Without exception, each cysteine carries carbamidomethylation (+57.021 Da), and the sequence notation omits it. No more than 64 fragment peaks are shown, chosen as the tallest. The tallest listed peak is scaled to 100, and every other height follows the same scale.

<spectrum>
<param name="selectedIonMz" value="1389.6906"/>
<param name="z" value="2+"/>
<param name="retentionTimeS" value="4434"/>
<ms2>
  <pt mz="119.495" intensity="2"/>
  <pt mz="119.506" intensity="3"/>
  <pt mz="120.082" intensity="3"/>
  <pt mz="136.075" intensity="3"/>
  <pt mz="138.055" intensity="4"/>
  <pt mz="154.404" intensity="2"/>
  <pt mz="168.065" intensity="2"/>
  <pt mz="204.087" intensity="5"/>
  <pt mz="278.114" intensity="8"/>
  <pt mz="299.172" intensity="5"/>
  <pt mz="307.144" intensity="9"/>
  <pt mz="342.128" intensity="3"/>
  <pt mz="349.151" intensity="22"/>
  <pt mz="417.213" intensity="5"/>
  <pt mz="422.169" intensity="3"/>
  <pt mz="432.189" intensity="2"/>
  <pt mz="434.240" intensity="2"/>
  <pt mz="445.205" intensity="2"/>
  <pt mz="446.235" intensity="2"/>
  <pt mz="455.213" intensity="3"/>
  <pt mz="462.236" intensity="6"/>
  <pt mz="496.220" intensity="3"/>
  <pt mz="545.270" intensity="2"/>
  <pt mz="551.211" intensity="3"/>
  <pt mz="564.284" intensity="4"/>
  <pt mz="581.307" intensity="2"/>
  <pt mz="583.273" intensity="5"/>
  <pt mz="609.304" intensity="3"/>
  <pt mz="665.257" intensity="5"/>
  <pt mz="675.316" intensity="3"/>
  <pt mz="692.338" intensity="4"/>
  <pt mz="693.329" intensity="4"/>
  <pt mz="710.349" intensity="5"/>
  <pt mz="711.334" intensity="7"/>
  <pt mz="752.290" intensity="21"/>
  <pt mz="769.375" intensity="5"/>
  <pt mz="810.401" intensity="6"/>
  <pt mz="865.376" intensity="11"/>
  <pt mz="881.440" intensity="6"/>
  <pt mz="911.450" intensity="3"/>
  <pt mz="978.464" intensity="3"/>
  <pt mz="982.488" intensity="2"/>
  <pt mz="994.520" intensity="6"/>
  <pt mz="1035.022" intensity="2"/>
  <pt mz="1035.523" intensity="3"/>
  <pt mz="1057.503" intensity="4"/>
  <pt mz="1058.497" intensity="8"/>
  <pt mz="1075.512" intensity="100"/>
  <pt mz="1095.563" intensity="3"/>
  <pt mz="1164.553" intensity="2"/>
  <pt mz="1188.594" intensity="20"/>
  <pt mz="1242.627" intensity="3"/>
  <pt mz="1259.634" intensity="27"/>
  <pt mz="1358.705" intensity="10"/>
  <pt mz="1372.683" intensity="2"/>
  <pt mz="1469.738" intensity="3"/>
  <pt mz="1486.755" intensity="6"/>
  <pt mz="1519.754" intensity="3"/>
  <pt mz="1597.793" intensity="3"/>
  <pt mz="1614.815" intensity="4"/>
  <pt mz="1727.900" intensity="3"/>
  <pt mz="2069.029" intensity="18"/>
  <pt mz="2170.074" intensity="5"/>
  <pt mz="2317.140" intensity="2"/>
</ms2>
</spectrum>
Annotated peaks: 307.144: y2 +CK | 422.169: y3 +D | 551.211: y4 +E | 665.257: y5 +N | 752.290: y6 +S | 865.376: y7 +L | 978.464: y8 +L | 1075.512: y9 +P | 1188.594: y10 +L | 1259.634: y11 +A | 1358.705: y12 +V | 1486.755: y13 +Q | 1614.815: y14 +Q | 1727.900: y15 +L | 2069.029: y18 +PDE | 1035.022: y18++ | 2170.074: y19 +T | 2317.140: y20 +F | 278.114: b2 +YN | 349.151: b3 +A | 462.236: b4 +L | 609.304: b5 +F | 710.349: b6 +T | 1164.553: b10 | 1519.754: b13 +QQV | 1057.503: y9-H2O | 1469.738: y13-NH3 | 1597.793: y14-NH3 | 445.205: b4-NH3 | 692.338: b6-H2O | 693.329: b6-NH3 | 434.240: a4 | 581.307: a5 | 299.172: internal NAL | 342.128: internal PDE | 455.213: internal PDEL | 583.273: internal PDELQ | 711.334: internal PDELQQ | 120.082: immonium F | 136.075: immonium Y | 1035.523: y18++ iso1
Candidate: YNALFTPDELQQVALPLLSNEDCK
Reliability: 99%
Chemical formula: C123H192N30O41S
Mass error: +3.0 ppm
Backbone bonds with an ion: 19 of 23
Species: Danio rerio
Measured neutral mass: 2777.367 Da
Stretches of unproven order: Y1-N2, P7-E9, C23-K24

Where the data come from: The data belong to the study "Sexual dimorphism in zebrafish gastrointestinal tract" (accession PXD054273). The sample material stems from Danio rerio. Recorded for this sample: material: gastrointestinal tract. Peptides were generated by digestion with trypsin. How were the spectra acquired? On Q Exactive HF, using HCD.